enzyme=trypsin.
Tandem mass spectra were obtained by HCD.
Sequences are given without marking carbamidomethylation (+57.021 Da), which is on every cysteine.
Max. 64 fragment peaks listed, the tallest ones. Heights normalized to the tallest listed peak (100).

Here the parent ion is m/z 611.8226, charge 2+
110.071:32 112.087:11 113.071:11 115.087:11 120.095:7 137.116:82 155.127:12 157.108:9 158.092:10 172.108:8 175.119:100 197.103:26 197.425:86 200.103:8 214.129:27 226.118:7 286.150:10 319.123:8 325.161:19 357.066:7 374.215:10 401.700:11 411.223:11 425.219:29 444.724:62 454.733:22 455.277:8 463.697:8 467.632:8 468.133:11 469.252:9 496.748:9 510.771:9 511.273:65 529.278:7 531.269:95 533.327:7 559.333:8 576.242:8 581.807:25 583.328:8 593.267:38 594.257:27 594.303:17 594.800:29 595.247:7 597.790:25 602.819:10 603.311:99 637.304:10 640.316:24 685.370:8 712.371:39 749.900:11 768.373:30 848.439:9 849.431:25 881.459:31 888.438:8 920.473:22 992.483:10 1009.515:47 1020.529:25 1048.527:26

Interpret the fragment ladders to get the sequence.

The precursor ion at m/z 611.8226 carries charge 2+, so its neutral mass is 1221.631 Da.

The y series goes from the C-terminus, and its starting value is water plus a proton (19.018):
y1 175.119: +156.101 = R
y3 374.215: +199.096 = a gap, perhaps A + Q
y4 511.273: +137.058 = H
y5 640.316: +129.043 = E
y6 768.373: +128.057 = Q
y7 881.459: +113.086 = L/I
y8 1009.515: +128.056 = Q
Interval from the last y ion to the full peptide (MH+): 213.12 = a gap, perhaps G + R, or N + V

b ladder (N-terminus first), start = proton (1.007):
b2 214.129: +213.122 = a gap, perhaps G + R, or N + V
b4 455.277: +241.148 = a gap, perhaps L/I + Q
b5 583.328: +128.051 = Q
b6 712.371: +129.043 = E
b7 849.431: +137.060 = H
b8 920.473: +71.042 = A
b9 1048.527: +128.054 = Q
Going from the last b ion to the whole peptide (MH+ minus water): 156.10 = R

Combined: (213.122 Da)QLQEHAQR. These steps give only the mass of each gap. I and L are not distinguished.

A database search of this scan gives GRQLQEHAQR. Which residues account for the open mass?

213.122 Da is GR, whose residues add up to 213.123.
Its calculated mass is 1221.633 Da, and the precursor gives 1221.631.

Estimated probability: 0.99
Assigned peaks:
110.071 → immonium H
112.087 → immonium R-NH3
157.108 → y1-H2O
158.092 → y1-NH3
172.108 → AQ-CO internal
175.119 → y1
197.103 → b2-NH3
200.103 → AQ internal
214.129 → b2
286.150 → y2-NH3
325.161 → b3-NH3
374.215 → y3
425.219 → b7++
455.277 → b4
496.748 → y8-NH3++
511.273 → y4
583.328 → b5
602.819 → precursor-H2O++
603.311 → precursor-NH3++
640.316 → y5
712.371 → b6
768.373 → y6
849.431 → b7
881.459 → y7
920.473 → b8
992.483 → y8-NH3
1009.515 → y8
1020.529 → a9
1048.527 → b9